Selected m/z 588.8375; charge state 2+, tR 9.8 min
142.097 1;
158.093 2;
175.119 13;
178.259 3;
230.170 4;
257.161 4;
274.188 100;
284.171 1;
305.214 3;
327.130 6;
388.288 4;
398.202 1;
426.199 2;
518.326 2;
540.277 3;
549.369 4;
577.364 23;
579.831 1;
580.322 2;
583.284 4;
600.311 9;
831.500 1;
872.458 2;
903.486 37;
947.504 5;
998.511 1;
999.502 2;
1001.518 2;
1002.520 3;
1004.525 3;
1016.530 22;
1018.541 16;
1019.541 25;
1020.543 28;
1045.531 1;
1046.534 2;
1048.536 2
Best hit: SGK[TMTpro]PGGDVR (possible, 45%); alternatively anything else (possible, 55%)
Ion assignments: y2 (274.188) | b7 (903.486) | b3 (577.364) | y1 (175.119) | y6 (600.311) | int. PGGD (327.130) | y6-17 (583.284) | a3 (549.369) | y2-17 (257.161) | cleaved tag (305.214) | int. PGGDV (426.199) | parent-17^2 (580.322) | y1-17 (158.093) | parent-18^2 (579.831)

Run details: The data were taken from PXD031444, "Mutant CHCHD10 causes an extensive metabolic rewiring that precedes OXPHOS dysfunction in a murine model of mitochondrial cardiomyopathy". The specimen is from Mus musculus. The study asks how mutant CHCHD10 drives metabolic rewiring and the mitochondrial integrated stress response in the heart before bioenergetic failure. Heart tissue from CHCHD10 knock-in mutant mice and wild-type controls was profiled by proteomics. Conditions of this sample: material: heart. Cleaved with trypsin. Run on Orbitrap Fusion Lumos, fragmented with HCD.